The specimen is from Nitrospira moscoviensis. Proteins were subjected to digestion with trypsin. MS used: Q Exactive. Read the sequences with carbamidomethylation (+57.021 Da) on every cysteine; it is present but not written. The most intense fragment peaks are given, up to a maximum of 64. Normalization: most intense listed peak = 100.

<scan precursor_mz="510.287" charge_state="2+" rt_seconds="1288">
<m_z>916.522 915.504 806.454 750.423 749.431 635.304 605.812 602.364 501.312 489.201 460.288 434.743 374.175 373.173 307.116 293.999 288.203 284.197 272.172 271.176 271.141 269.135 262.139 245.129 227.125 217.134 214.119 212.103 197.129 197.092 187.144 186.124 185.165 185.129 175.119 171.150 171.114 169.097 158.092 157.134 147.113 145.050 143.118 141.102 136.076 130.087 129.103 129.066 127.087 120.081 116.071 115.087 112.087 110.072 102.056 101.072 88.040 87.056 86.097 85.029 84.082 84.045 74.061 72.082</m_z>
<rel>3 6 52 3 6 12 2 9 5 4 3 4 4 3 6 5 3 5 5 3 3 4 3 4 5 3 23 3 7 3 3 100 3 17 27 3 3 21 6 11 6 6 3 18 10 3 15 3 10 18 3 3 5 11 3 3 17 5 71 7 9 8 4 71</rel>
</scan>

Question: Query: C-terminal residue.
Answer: Arginine, i.e. R.

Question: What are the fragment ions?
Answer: 186.124 (a(2)+), 72.082 (immonium V), 86.097 (immonium L/I), 806.454 (y(7)+), 175.119 (y(1)+), 214.119 (b(2)+), 120.081 (immonium F), 602.364 (y(5)+), 749.431 (y(6)+), 158.092 (y(1)-NH3+), 112.087 (immonium R-NH3), 501.312 (y(4)+), 87.056 (a(1)+), 74.061 (immonium T), 271.176 (y(2)-NH3+), 288.203 (y(2)+), 271.141 (b(3)+), 197.092 (b(2)-NH3+)

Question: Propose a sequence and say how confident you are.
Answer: NVGFTNVLR
ID confidence: 99%

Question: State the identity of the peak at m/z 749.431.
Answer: The peak at m/z 749.431 belongs to y(6)+, i.e. the last 6 residues (FTNVLR), charge 1+.

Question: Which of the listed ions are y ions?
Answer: y1, y2, y4, y5, y6 and y7.

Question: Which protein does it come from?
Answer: Glycerol-3-phosphate acyltransferase (plsY, A0A0K2GFR7), residues 42 to 50.